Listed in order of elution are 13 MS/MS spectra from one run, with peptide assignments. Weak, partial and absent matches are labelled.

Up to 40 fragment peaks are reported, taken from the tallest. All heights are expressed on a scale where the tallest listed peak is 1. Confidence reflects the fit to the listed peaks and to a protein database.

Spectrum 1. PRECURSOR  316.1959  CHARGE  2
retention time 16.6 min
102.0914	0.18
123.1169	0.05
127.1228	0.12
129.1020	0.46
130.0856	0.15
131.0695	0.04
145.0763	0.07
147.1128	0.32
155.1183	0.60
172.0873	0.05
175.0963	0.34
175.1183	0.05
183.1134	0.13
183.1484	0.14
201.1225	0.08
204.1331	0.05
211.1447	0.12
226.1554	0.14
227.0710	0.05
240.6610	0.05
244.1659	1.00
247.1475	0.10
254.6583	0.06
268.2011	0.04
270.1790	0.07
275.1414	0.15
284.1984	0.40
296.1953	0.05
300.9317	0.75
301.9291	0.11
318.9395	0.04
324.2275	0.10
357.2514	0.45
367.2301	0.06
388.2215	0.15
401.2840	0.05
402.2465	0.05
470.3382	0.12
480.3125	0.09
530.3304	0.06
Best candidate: no confident match

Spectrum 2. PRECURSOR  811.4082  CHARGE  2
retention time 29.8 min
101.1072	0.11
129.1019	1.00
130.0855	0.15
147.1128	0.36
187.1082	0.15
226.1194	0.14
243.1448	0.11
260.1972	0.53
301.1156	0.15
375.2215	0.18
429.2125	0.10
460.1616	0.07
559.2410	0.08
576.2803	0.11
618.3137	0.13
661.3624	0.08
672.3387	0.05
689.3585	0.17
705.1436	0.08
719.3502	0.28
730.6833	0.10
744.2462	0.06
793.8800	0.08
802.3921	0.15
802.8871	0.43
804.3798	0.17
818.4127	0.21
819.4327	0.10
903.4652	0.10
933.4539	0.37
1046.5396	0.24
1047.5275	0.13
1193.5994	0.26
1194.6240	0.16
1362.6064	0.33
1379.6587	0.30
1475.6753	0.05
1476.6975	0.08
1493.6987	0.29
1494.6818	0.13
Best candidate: KFLEENKDNEEVK
Est. probability: 60%
Next best: something unlisted, 40%
Peak assignments:
a1 101.1072
y1-H2O 129.1019
y1-NH3 130.0855
y1 147.1128
y3 375.2215
y5 618.3137
p-H2O²⁺ 802.3921
p-NH3²⁺ 802.8871
b12 1475.6753
y12-NH3 1476.6975
y12 1493.6987

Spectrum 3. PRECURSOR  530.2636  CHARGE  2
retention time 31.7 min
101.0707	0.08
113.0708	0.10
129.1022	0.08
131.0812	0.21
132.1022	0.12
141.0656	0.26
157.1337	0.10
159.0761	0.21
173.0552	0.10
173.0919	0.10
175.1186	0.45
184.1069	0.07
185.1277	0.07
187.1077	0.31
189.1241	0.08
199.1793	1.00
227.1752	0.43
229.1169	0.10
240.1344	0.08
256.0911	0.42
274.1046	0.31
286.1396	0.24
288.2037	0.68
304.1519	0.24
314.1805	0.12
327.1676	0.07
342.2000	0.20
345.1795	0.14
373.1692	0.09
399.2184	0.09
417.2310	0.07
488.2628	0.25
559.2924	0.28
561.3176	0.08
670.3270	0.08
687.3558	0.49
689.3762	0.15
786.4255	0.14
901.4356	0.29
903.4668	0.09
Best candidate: no reliable match

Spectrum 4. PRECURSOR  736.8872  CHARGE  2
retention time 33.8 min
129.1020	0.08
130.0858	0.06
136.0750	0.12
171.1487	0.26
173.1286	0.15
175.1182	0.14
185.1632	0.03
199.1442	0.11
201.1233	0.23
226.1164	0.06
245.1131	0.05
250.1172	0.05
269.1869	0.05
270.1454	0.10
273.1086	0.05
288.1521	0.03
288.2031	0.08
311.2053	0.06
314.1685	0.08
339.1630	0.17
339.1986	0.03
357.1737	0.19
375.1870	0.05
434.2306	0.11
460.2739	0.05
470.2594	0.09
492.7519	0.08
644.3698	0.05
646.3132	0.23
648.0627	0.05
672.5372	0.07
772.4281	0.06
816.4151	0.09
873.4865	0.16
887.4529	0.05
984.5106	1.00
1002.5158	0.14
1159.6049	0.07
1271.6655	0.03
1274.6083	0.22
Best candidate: no confident match

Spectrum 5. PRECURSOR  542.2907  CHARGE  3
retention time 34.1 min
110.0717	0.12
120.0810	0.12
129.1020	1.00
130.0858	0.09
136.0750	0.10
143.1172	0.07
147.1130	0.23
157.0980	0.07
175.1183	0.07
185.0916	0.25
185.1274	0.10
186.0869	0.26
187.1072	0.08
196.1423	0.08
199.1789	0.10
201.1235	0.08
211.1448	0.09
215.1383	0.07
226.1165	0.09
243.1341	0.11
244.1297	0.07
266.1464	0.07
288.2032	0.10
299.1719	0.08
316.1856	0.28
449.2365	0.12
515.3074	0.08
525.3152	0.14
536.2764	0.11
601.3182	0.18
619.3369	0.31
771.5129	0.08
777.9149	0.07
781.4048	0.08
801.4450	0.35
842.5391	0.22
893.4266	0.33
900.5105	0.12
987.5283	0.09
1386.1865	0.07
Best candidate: no confident match

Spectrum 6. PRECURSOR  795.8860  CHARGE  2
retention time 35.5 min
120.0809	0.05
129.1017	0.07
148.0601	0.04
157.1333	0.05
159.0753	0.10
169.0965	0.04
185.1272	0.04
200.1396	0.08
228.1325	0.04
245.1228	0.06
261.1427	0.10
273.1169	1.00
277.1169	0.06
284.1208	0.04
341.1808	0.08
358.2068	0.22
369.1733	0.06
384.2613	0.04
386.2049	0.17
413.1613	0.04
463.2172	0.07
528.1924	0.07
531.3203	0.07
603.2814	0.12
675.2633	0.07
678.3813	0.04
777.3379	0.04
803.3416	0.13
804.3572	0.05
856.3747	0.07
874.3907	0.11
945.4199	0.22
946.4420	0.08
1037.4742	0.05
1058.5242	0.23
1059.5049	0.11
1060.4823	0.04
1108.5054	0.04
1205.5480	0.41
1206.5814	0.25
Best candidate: unknown

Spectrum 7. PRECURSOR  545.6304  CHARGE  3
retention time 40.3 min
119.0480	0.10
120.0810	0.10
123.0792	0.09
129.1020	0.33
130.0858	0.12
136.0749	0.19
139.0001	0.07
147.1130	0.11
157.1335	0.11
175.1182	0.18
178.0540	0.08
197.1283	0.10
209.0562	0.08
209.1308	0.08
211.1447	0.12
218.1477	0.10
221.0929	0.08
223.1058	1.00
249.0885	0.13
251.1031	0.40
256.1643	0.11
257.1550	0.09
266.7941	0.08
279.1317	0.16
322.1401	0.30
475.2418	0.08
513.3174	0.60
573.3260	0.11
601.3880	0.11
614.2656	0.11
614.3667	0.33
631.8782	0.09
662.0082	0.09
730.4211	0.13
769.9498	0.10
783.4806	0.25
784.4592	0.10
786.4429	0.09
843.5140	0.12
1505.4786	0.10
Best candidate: SYAIAITETATPQLR
Est. probability: 90%
Next best: none found
Peak assignments:
imm. Y 136.0749
y1 175.1182
a2 223.1058
b2 251.1031
AIA internal 256.1643
b3 322.1401
y4 513.3174
y5 614.3667
y7 786.4429

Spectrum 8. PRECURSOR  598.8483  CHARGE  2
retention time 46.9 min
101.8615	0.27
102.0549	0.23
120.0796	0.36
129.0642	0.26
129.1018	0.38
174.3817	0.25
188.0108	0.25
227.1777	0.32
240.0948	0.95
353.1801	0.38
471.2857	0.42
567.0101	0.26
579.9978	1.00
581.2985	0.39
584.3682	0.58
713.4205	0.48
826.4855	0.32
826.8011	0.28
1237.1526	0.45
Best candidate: EQLLELPNIK
Est. probability: 90%
Next best: none found
Peak assignments:
a1 102.0549
y1-H2O 129.1018
b2-H2O 240.0948
b3-H2O 353.1801
y4 471.2857
y5 584.3682
y6 713.4205

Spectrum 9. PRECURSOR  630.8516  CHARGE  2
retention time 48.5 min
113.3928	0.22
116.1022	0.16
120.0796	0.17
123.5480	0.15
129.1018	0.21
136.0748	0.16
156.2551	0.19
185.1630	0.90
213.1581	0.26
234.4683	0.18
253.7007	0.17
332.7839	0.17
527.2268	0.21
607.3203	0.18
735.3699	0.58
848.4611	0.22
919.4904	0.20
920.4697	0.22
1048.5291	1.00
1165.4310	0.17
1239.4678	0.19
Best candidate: no peptide assigned

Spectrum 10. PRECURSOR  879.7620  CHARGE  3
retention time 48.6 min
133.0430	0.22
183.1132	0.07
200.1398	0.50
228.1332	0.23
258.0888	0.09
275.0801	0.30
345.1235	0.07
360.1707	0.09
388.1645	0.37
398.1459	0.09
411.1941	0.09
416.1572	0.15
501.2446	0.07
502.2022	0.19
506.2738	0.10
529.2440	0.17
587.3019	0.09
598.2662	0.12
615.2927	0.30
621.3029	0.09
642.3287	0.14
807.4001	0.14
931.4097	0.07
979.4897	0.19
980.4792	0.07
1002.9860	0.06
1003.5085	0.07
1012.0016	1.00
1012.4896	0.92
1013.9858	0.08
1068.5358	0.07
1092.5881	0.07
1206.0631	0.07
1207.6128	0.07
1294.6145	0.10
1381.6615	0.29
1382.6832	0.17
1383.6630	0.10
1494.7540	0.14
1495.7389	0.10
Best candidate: unassigned

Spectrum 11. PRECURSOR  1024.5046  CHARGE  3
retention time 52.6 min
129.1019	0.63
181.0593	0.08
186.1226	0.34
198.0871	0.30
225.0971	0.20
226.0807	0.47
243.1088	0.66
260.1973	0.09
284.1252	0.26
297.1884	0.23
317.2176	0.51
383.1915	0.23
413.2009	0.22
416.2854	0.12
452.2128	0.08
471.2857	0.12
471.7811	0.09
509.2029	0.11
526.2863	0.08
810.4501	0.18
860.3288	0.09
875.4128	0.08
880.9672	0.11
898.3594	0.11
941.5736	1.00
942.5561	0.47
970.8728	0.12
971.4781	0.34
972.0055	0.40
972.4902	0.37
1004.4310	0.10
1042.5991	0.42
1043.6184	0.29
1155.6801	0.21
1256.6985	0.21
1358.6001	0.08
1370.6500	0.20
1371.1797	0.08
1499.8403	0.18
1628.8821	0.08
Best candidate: unassigned

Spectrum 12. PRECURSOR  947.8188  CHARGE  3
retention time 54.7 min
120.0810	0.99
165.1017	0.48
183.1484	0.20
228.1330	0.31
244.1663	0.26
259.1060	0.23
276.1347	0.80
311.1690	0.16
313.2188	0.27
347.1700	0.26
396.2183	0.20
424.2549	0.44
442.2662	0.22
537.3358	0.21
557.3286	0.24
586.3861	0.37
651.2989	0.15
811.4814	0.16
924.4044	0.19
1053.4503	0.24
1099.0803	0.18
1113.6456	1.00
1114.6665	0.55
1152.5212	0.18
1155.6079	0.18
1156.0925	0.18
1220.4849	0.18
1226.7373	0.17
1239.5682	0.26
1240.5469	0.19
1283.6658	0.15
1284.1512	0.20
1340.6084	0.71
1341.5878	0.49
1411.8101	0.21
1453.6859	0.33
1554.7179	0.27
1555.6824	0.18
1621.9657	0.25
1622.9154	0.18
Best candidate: no peptide assigned

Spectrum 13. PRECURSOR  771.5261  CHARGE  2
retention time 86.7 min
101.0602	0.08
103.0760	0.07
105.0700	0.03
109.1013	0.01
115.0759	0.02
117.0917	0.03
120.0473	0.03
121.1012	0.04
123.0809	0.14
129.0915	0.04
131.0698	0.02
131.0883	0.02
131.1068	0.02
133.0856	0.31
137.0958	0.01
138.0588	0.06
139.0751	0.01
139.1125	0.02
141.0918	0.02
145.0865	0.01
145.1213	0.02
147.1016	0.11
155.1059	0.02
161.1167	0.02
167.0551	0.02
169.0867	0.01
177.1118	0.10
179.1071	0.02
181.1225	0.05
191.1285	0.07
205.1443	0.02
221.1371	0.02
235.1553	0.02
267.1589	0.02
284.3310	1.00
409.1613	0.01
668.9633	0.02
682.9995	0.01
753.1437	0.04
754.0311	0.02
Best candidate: no confident match

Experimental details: Sample species: Bacillus subtilis. Cell pellets lysed in urea/CTAB buffer, proteins embedded in photopolymerised polyacrylamide plugs, reduced, alkylated, in-gel trypsin digestion; nanoLC C18 (nanoACQUITY) coupled to Q Exactive Plus, positive mode, top-10 data-dependent HCD. Conditions of this sample: strain: NCIB3610. Protease: trypsin.